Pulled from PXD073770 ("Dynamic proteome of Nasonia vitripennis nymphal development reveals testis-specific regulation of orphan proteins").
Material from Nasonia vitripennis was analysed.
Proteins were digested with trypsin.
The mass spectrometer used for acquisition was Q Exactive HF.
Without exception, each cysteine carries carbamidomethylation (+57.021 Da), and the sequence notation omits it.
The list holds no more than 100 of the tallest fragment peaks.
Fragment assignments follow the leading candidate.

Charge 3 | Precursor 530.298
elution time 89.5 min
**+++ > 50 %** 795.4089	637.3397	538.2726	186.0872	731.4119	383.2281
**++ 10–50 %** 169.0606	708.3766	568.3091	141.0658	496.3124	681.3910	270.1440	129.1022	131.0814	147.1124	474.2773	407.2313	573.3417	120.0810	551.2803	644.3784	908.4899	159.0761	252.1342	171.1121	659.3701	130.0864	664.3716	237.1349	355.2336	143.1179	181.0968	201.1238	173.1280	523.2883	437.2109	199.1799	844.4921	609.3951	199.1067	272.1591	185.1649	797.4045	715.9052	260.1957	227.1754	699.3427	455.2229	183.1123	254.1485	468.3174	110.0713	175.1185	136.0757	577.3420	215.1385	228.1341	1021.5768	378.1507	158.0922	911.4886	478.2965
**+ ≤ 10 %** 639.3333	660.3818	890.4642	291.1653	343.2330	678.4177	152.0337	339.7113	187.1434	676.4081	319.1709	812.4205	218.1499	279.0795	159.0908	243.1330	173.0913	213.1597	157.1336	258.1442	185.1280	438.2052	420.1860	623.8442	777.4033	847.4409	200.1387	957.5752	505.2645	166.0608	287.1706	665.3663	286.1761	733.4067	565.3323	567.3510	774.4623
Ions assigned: {"129.1022": "y1-H2O", "130.0864": "y1-NH3", "147.1124": "y1", "158.0922": "a2", "169.0606": "b2-NH3", "186.0872": "b2", "252.1342": "PTA-H2O internal", "254.1485": "LSA-H2O internal", "258.1442": "SAV internal", "260.1957": "y2", "270.1440": "PTA internal", "272.1591": "LSA internal", "286.1761": "TAL internal", "319.1709": "y5^2", "343.2330": "y3-CH4SO", "378.1507": "VMM[Oxidation] internal", "383.2281": "PTAL internal", "407.2313": "y3", "437.2109": "b5-H2O", "455.2229": "b5", "496.3124": "PTALL internal", "538.2726": "y4", "551.2803": "b6-NH3", "568.3091": "b6", "573.3417": "y5-CH4SO", "609.3951": "PTALLL internal", "637.3397": "y5", "644.3784": "y6-CH4SO", "664.3716": "b7-NH3", "681.3910": "b7", "708.3766": "y6", "731.4119": "y7-CH4SO", "777.4033": "y7-H2O", "795.4089": "y7", "844.4921": "y8-CH4SO", "908.4899": "y8", "957.5752": "y9-CH4SO", "1021.5768": "y9"}
Proposed peptides: {"ANPTALLLSAVMM[Oxidation]LK": "high"}
Matched intensity: 61%; Protein match: Isocitrate dehydrogenase [NAD] subunit, mitochondrial (100115212, A0A7M7Q8T7); Protein positions: 310-324; Taxon: Nasonia vitripennis; Residues whose order the peaks leave open: A1-N2, P3-A5